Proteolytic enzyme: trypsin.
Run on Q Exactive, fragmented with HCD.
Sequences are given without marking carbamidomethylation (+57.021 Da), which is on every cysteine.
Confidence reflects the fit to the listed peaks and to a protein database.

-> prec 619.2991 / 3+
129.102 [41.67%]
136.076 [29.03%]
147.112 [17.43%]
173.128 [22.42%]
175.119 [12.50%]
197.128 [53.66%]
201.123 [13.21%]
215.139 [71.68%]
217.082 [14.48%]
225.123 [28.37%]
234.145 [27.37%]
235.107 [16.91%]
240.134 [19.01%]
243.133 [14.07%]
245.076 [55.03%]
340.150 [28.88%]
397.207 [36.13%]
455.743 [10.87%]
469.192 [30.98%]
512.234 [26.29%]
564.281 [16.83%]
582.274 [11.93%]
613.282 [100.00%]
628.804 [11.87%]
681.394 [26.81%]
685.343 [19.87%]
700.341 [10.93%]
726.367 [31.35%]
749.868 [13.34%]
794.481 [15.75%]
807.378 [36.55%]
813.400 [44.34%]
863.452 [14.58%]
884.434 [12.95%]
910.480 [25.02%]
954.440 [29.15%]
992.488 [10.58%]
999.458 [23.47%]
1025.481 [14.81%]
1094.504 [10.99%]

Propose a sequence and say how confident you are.
ELDEIEKDASLTDYSK (99%)

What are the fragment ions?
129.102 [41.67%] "y1-H2O+"
136.076 [29.03%] "imm. Y"
147.112 [17.43%] "y1+"
173.128 [22.42%] "internal SL-CO"
175.119 [12.50%] "none"
197.128 [53.66%] "none"
201.123 [13.21%] "internal SL"
215.139 [71.68%] "a2+"
217.082 [14.48%] "internal TD"
225.123 [28.37%] "b2-H2O+"
234.145 [27.37%] "y2+"
235.107 [16.91%] "none"
240.134 [19.01%] "none"
243.133 [14.07%] "b2+"
245.076 [55.03%] "internal DE"
340.150 [28.88%] "b3-H2O+"
397.207 [36.13%] "y3+"
455.743 [10.87%] "none"
469.192 [30.98%] "b4-H2O+"
512.234 [26.29%] "y4+"
564.281 [16.83%] "y10++"
582.274 [11.93%] "b5-H2O+"
613.282 [100.00%] "y5+"
628.804 [11.87%] "y11++"
681.394 [26.81%] "none"
685.343 [19.87%] "y12++"
700.341 [10.93%] "none"
726.367 [31.35%] "y6+"
749.868 [13.34%] "y13++"
794.481 [15.75%] "none"
807.378 [36.55%] "y14++"
813.400 [44.34%] "y7+"
863.452 [14.58%] "none"
884.434 [12.95%] "y8+"
910.480 [25.02%] "none"
954.440 [29.15%] "b8-H2O+"
992.488 [10.58%] "none"
999.458 [23.47%] "y9+"
1025.481 [14.81%] "b9-H2O+"
1094.504 [10.99%] "none"

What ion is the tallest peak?
m/z 613.282 is due to y5+, that is, the last 5 residues (TDYSK), charge 1+.